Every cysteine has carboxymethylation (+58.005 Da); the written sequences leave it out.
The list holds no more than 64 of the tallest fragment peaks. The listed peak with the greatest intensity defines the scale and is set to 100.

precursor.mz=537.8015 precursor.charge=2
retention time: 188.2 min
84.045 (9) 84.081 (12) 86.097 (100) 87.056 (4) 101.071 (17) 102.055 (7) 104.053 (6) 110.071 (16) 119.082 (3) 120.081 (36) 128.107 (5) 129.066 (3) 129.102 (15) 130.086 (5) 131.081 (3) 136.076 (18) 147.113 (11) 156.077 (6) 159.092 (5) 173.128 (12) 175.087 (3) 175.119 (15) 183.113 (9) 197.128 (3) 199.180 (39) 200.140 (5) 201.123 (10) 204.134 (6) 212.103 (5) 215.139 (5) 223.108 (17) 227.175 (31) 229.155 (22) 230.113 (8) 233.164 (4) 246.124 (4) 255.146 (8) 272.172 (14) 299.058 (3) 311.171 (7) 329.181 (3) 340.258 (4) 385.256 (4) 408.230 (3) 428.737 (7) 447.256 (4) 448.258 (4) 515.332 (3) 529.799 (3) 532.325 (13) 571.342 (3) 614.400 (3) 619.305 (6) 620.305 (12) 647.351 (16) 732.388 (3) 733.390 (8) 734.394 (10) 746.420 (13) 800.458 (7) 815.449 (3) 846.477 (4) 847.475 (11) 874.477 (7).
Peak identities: Imm-L/I (86.10), Imm-F (120.08), Imm-Q (101.07), y5+ (647.35), y1+ (175.12), y2+ (272.17), y6+ (746.42), y4+ (532.33), a2+ (173.13), b2+ (201.12), b2-H2O+ (183.11), Imm-Q-NH3 (84.05), internal TQ (230.11), y2-NH3+ (255.15), y7-H2O++ (428.74), b3-H2O+ (311.17), y7+ (874.48), internal TQ-H2O (212.10), y3+ (385.26), b3+ (329.18)
Plausible peptides:
1) VTQVDFLPR (confidence 0.99)
Monoisotopic mass: 1073.5869 Da | Mass error: +1.4 ppm | Cleavages seen: 7 of 8 | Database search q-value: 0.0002

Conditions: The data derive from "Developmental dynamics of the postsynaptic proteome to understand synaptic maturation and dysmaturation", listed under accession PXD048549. The study covers Callithrix jacchus and Mus musculus. Recorded for this sample: health: normal; time: adult; extract: postsynaptic density fraction. The sample was digested using trypsin. Mass spectrometer: Q Exactive HF-X. Fragmentation method: HCD.